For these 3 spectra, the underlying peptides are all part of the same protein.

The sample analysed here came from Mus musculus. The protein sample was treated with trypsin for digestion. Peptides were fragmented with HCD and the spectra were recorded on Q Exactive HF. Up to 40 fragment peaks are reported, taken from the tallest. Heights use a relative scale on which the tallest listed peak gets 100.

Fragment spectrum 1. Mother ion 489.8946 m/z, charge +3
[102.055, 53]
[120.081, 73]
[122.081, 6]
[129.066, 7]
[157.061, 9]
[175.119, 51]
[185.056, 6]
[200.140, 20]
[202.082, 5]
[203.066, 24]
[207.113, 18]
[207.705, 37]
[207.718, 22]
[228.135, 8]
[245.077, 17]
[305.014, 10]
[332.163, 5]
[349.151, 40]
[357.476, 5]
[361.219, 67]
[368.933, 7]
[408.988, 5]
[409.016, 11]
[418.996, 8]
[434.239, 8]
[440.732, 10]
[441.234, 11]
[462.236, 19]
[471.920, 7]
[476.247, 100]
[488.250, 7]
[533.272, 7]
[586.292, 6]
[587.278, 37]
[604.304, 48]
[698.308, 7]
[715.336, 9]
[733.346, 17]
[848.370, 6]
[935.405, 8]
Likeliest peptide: FSNLASDEQDSVR
Assignment confidence: 0.99
What each peak is: 102.055 (imm(E)), 120.081 (imm(F)), 175.119 (y1), 185.056 (internal SD-H2O), 200.140 (internal NL-CO), 202.082 (internal SN), 203.066 (internal SD), 207.113 (a2), 228.135 (internal NL), 245.077 (internal DE), 349.151 (b3), 361.219 (y3), 434.239 (a4), 462.236 (b4), 476.247 (y4), 533.272 (b5), 586.292 (y5-H2O), 587.278 (y5-NH3), 604.304 (y5), 715.336 (y6-H2O), 733.346 (y6), 848.370 (y7), 935.405 (y8)

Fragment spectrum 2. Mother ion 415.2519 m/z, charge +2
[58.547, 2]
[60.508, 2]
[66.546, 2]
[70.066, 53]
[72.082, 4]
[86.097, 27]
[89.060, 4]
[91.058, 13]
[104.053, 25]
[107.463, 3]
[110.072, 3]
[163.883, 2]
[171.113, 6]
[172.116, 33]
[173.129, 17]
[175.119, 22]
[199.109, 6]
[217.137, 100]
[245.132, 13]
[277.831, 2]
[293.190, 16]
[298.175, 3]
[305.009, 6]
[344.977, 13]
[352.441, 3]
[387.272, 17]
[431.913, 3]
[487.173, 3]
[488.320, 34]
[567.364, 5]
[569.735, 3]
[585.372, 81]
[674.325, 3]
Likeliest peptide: MLPTVLR
Assignment confidence: 0.90
What each peak is: 70.066 (imm(P)), 72.082 (imm(V)), 86.097 (imm(L/I)), 104.053 (imm(M)), 171.113 (internal PT-CO), 175.119 (y1), 199.109 (internal PT), 217.137 (a2), 245.132 (b2), 293.190 (y5 2+), 298.175 (internal PTV), 387.272 (y3), 488.320 (y4), 567.364 (y5-H2O), 585.372 (y5)

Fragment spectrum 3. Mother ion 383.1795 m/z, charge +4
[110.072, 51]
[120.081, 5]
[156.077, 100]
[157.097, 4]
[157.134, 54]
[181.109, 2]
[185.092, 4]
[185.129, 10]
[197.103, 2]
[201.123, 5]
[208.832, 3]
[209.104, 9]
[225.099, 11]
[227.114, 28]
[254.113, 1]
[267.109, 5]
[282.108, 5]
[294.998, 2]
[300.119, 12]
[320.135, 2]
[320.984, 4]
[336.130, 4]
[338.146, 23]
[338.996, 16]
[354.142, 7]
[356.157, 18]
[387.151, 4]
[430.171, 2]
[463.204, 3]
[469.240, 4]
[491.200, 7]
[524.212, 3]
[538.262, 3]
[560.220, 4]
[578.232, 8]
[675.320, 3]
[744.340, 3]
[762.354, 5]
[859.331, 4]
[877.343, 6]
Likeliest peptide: AISHEHSPSDLEAH
Assignment confidence: 0.99
What each peak is: 110.072 (imm(H)), 156.077 (y1), 157.097 (internal SP-CO), 157.134 (a2), 185.092 (internal SP), 185.129 (b2), 197.103 (internal SH-CO), 201.123 (internal IS), 209.104 (y2-H2O), 225.099 (internal SH), 227.114 (y2), 267.109 (internal HE), 282.108 (internal PSD-H2O), 300.119 (internal PSD), 336.130 (internal SHE-H2O), 338.146 (y3-H2O), 354.142 (internal SHE), 356.157 (y3), 387.151 (internal SPSD), 469.240 (y4), 491.200 (internal SHEH), 538.262 (b5), 675.320 (b6), 744.340 (b7-H2O), 762.354 (b7)

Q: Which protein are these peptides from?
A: Serine/threonine-protein phosphatase 2A 65 kDa regulatory subunit A alpha isoform (Ppp2r1a, Q76MZ3).

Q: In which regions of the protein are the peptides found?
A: AISHEHSPSDLEAH (114-127), FSNLASDEQDSVR (209-221), MLPTVLR (521-527).

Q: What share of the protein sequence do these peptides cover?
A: Sequence coverage: 34/589 residues, 6%.